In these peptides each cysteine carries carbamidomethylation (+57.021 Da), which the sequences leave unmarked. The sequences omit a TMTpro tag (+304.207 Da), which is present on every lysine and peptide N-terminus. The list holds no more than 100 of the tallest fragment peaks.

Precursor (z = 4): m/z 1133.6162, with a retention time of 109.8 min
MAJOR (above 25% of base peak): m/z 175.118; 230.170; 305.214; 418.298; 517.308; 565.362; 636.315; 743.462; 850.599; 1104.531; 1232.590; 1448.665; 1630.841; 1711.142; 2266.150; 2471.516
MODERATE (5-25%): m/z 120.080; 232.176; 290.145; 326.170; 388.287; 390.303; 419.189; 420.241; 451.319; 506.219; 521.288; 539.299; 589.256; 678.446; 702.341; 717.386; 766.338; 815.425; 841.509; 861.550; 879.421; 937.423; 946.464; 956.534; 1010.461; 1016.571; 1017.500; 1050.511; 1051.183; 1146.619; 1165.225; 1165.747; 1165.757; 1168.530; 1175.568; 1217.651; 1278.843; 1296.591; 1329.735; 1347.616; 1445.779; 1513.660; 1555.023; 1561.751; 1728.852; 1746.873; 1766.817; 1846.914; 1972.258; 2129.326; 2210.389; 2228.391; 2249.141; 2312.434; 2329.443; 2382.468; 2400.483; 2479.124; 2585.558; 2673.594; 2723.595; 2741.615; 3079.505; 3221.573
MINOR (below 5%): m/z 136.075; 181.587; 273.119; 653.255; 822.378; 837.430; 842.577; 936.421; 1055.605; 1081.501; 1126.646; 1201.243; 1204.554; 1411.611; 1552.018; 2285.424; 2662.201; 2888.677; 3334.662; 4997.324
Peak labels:
175.12	y1
290.15	y2
419.19	y3
506.22	y4
653.26	y5
766.34	y6
879.42	y7
1010.46	y8
1081.50	y9
1168.53	y10
1296.59	y12
1411.61	y13
418.30	b1
850.60	b2
1165.76	b5
1278.84	b6
1711.14	b7
2129.33	b11
2228.39	b12
2329.44	b13
1165.23	b13++
2400.48	b14
2471.52	b15
2585.56	b16
273.12	y2-NH3
589.26	y5-CH4SO
702.34	y6-CH4SO
815.43	y7-CH4SO
946.46	y8-CH4SO
1017.50	y9-CH4SO
1104.53	y10-CH4SO
1175.57	y11-CH4SO
1232.59	y12-CH4SO
1347.62	y13-CH4SO
1448.67	y14-CH4SO
1561.75	y15-CH4SO
2210.39	b12-H2O
2312.43	b13-NH3
2382.47	b14-H2O
2741.62	b18-H2O
2888.68	b19-H2O
390.30	a1
861.55	internal PAFIK
120.08	immonium F
136.08	immonium Y
305.21	whole tag
Putative peptide: LKPAFIKPYGTVTAANSSFLTDGASAMLIM[Oxidation]SEDR
ID confidence: firm
Formula: C184[13C]21H331N43[15N]6O60S2
Theoretical neutral mass: 4530.4324 Da
Intensity explained: 52%
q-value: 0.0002
Protein match: Trifunctional enzyme subunit beta, mitochondrial (Hadhb, Q99JY0)
Location: 293-326
Neutral mass: 4530.436 Da

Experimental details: organism=Mus musculus. Sample conditions: material: chondrocytes; extract: total protein (unenriched); fraction: 01. The protease used was trypsin. Spectra from Orbitrap Fusion Lumos.